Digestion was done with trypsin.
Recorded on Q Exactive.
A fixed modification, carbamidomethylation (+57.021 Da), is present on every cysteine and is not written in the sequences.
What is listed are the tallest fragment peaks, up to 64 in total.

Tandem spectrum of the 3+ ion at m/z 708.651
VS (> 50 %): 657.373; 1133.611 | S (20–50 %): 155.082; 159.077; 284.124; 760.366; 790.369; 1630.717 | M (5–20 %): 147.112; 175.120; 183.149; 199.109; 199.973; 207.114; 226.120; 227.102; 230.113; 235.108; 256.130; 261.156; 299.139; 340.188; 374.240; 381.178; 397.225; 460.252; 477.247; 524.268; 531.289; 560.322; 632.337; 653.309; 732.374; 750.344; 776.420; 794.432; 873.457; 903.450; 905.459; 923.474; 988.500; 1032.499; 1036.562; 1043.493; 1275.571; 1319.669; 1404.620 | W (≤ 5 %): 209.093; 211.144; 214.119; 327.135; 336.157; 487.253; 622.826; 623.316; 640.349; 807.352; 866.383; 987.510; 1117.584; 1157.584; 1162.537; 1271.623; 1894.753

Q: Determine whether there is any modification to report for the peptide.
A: No, none.

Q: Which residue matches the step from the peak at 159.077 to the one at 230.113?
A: Here the gap is 71.036, a match for alanine (A) with its residue mass of 71.037.

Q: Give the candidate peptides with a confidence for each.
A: SAAYTPEENEELHEAFMR
Estimated confidence: 99%

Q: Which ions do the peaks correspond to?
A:
y1 175.120
y4 524.268
y5 653.309
y6 790.369
y7 903.450
y8 1032.499
y10 1275.571
y11 1404.620
y13 1630.717
y14^2 866.383
b2 159.077
b3 230.113
y13-NH3^2 807.352
int AYT 336.157

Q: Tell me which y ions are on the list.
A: y1, y4, y5, y6, y7, y8, y10, y11, y13 and y14.

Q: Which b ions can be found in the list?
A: b2 and b3.

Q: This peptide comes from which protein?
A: UDP-N-acetylmuramate--L-alanine ligase (murC, A0AAE6M749, Treponema phagedenis), residues 80 to 97.

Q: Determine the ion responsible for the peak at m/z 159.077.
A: That's b2 at m/z 159.077, in other words the first 2 residues (SA), charge 1+.